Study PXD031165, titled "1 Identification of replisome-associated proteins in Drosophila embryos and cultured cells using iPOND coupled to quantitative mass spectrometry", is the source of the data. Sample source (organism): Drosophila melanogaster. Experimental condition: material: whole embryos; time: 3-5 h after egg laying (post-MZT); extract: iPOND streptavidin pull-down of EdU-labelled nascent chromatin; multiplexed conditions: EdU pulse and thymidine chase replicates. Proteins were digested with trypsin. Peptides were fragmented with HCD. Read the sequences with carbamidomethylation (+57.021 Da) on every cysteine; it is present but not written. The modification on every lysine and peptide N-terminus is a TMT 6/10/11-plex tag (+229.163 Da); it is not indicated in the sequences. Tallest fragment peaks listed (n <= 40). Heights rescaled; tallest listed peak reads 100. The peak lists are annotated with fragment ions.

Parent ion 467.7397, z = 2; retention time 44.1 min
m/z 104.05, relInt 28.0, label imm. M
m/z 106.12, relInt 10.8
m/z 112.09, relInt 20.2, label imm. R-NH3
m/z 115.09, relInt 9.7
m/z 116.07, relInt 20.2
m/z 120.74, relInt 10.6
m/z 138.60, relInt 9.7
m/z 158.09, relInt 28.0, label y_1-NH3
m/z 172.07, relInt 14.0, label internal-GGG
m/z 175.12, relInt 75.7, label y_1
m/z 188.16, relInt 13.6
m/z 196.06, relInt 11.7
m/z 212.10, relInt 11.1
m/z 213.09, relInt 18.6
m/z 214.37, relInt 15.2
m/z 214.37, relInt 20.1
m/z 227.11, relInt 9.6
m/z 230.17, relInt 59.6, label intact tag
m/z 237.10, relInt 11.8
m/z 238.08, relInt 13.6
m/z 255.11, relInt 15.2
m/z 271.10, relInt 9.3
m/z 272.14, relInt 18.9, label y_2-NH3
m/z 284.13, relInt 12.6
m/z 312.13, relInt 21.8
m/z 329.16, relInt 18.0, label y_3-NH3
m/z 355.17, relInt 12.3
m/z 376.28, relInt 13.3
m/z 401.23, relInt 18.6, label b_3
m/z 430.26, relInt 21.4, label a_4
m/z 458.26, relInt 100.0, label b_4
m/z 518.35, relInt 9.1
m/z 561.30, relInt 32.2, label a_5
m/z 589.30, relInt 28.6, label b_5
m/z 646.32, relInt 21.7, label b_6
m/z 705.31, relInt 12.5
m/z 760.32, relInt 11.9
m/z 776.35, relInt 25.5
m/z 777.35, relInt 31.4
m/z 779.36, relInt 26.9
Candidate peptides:
* GGGGMGNR (secure)
Modified residues: only the fixed ones
Molecular formula: C33[13C]4H64N13[15N]O12S
Calculated mass: 933.4653 Da
Error: -0.5 ppm
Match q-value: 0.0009